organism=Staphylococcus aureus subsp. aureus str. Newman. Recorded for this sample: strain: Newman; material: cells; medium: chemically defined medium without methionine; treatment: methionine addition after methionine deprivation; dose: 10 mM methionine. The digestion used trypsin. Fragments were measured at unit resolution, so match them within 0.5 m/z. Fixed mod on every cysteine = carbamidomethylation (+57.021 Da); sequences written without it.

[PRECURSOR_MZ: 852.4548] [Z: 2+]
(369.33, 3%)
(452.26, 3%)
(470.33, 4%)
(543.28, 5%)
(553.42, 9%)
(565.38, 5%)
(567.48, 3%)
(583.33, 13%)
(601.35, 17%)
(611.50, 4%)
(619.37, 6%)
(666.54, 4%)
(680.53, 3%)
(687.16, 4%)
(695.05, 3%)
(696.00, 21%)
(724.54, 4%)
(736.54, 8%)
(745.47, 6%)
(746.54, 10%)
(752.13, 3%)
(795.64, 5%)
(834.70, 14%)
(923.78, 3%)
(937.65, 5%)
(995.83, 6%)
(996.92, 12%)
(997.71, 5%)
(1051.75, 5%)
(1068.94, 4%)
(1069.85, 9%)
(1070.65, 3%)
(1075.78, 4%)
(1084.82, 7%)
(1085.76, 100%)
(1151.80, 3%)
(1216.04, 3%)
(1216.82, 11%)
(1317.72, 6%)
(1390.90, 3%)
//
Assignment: TLTATMPTYLNALAGR(+10.01)
Est. probability: 90%
Mods: a heavy SILAC label on R16; Chemical formula: C68[13C]6H124N16[15N]4O23S; Calculated monoisotopic mass: 1702.8952 Da; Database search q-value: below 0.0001; Protein: Protein translocase subunit SecA 1 (secA1, A6QF62); Taxon: Staphylococcus aureus; Neutral mass: 1702.895 Da; Order not fixed by the main ion series: T1-L2, P7-Y9, N11-R16
Fragment assignments:
y10	1085.76
b6-18	601.35
y11	1216.82
y14^2	745.47
y12	1317.72
b6	619.37
y6	611.50
b5-18	470.33
y7	724.54
b10-18	1075.78
b4-18	369.33
y13^2	695.05